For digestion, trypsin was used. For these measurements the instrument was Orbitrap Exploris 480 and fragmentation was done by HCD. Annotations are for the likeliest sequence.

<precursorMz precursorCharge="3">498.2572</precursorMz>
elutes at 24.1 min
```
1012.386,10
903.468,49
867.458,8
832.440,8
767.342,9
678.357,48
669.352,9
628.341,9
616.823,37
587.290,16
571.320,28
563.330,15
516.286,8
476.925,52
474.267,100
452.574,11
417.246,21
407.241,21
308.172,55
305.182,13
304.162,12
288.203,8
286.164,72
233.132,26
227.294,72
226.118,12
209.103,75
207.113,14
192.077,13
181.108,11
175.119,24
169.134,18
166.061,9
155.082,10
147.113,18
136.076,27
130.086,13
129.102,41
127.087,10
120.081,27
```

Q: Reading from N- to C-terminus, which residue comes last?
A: Arginine, written R.

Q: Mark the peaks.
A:
- y1 +R, 175.119
- y2 +I, 288.203
- y4 +FQ, 563.330
- y5 +D, 678.357
- y7 +PQ, 903.468
- y8++ +K, 516.286
- y10++ +SN, 616.823
- a2, 233.132
- p-CH4SO+++, 476.925
- imm F, 120.081

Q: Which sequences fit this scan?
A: M[Oxidation]LSNKPQDFQIR (prob. 99%)

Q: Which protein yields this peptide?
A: Myoferlin (MYOF, Q9NZM1), residues 191 to 202.